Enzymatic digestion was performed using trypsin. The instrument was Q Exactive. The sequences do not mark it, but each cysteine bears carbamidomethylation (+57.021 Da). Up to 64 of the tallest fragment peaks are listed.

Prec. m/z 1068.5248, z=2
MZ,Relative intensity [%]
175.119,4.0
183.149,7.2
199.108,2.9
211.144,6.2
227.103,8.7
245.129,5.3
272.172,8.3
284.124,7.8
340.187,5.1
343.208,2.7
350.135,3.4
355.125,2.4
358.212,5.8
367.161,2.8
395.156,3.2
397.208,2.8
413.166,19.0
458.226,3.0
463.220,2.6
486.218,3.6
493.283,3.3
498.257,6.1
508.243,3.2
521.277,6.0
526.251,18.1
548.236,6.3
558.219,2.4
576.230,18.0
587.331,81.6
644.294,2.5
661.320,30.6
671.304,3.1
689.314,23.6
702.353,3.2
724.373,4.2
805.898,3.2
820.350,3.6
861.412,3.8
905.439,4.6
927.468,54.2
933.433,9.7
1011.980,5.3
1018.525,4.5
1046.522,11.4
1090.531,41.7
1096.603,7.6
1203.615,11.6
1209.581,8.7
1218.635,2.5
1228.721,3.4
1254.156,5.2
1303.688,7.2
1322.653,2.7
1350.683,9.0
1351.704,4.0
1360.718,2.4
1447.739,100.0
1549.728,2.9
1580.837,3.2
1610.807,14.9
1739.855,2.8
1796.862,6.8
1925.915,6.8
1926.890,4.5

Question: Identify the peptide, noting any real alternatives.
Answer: LPEGEYPFIYPQDPFAPR - very strong

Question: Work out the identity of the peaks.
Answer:
175.12 y1
272.17 y2
343.21 y3
587.33 y5
702.35 y6
927.47 y8
1090.53 y9
1203.62 y10
1350.68 y11
1447.74 y12
724.37 y12²⁺
1610.81 y13
805.90 y13²⁺
1739.86 y14
1796.86 y15
1925.92 y16
1011.98 y17²⁺
211.14 b2
340.19 b3
397.21 b4
526.25 b5
689.31 b6
933.43 b8
1046.52 b9
1209.58 b10
1549.73 b13
861.41 y14-H2O²⁺
508.24 b5-H2O
671.30 b6-H2O
183.15 a2
498.26 a5
661.32 a6
905.44 a8
1018.53 a9
199.11 internal PE-CO
227.10 internal PE
245.13 internal PF
284.12 internal PEG
350.14 internal GEY
358.21 internal PFI
413.17 internal PEGE
521.28 internal YPFI
576.23 internal PEGEY

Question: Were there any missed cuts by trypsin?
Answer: None.